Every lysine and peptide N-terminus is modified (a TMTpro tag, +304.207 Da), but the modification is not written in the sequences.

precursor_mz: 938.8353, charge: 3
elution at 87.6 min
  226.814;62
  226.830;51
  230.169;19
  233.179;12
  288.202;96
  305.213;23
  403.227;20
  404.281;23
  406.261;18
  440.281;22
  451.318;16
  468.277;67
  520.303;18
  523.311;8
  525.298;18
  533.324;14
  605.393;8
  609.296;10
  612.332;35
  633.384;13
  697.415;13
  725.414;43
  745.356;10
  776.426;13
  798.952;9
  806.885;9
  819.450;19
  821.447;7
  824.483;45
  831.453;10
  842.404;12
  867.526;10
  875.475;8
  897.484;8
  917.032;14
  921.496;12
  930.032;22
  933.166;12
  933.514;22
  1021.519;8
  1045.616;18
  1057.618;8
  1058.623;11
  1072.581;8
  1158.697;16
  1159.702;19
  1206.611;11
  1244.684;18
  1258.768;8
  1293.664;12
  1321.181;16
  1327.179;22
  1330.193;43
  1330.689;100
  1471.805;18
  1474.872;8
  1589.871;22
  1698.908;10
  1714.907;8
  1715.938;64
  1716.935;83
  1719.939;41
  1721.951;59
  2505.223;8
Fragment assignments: intact tag (305.213), b1 (404.281), b2 (533.324), y5 (609.296), b4 (776.426), y7 (821.447), b11++ (897.484), parent-NH3+++ (933.166), y9 (1021.519)
Possible identities:
1. VEGWENAEAAKAEIVASFER (confidence 0.90)
Mods: only the fixed ones; Explained intensity: 8%; Precursor neutral mass: 2813.484 Da

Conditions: Digestion was done with trypsin. The peptides were measured on Orbitrap Fusion Lumos.